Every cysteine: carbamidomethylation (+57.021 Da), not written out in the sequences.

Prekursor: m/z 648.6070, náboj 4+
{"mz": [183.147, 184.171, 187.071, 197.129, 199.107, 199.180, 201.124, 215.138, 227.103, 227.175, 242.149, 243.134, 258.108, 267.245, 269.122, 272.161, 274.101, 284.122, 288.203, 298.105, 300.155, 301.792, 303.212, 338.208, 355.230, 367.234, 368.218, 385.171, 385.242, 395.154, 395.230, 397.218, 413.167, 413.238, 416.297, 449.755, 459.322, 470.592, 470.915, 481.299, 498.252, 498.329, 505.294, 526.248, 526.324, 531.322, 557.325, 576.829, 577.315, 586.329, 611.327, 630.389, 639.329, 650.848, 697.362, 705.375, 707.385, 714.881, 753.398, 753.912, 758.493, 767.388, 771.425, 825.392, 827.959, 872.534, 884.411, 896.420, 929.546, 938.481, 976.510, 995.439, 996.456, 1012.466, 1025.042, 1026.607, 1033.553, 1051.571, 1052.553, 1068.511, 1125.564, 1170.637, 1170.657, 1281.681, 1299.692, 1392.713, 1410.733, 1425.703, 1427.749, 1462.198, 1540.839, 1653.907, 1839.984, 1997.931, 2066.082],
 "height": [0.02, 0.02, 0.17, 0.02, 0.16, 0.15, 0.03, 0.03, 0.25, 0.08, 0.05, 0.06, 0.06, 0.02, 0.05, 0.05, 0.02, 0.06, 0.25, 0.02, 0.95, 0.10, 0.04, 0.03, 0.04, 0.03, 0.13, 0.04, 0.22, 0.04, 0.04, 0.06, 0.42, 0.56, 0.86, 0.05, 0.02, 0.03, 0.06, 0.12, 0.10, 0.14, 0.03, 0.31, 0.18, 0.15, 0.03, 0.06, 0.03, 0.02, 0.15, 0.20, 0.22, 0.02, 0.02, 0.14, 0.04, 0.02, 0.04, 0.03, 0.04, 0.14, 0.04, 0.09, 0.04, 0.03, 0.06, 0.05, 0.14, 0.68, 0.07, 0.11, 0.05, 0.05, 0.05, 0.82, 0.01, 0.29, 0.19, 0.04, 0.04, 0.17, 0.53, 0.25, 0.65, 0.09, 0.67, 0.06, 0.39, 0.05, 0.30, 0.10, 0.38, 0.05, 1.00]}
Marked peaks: 303.212 = y(2) +RK; 416.297 = y(3) +L; 531.322 = y(4) +D; 630.389 = y(5) +V; 758.493 = y(6) +K; 872.534 = y(7) +N; 929.546 = y(8) +G; 1026.607 = y(9) +P; 557.325 = y(10)++ +S; 1170.657 = y(11) +G; 1299.692 = y(12) +E; 1427.749 = y(13) +Q; 1540.839 = y(14) +L; 1653.907 = y(15) +L; 1839.984 = y(17) +GE; 2066.082 = y(19) +PE; 1033.553 = y(19)++; 300.155 = b(3) +IGE; 413.238 = b(4) +L; 526.324 = b(5) +L; 938.481 = b(9); 1051.571 = b(10) +L; 505.294 = y(9)-NH3++; 576.829 = y(11)-H2O++; 577.315 = y(11)-NH3++; 1281.681 = y(12)-H2O; 1410.733 = y(13)-NH3; 705.375 = y(13)-H2O++; 976.510 = y(18)-NH3++; 1025.042 = y(19)-NH3++; 395.230 = b(4)-H2O; 272.161 = a(3); 385.242 = a(4); 498.329 = a(5); 187.071 = internal-GE; 199.107 = internal-PE-CO; 199.180 = internal-LL-CO; 215.138 = internal-EL-CO; 227.103 = internal-PE; 227.175 = internal-LL; 242.149 = internal-LQ; 243.134 = internal-EL; 258.108 = internal-QE; 269.122 = internal-PGN; 274.101 = internal-EGS; 284.122 = internal-PEG; 355.230 = internal-LLQ; 397.218 = internal-PGNK; 413.167 = internal-PEGE; 526.248 = internal-PEGEL; 639.329 = internal-PEGELL
Sequence: IGELLPEGELLQEGSPGNKVDLRK (99%)
Chemical formula: C113H191N31O38
Theoretical neutral mass: 2590.3966 Da
Mass error: +0.9 ppm
Intensity explained: 81%
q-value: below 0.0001
From protein: Thioredoxin domain-containing protein (SMACR_05911, A0A8S9A200)
Location: 33-56
Protein's organism: Sordaria macrospora
Measured neutral mass: 2590.399 Da

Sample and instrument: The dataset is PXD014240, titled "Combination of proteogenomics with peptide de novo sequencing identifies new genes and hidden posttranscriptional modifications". The sample originates from Sordaria macrospora. Experimental condition: strain: R19027 (wild type); genotype: wild type; genome: PRJNA391581; material: mycelium; time: 7 days; medium: BMM liquid medium; method: trypsin digestion, pH 8. Proteins were cut into peptides with trypsin.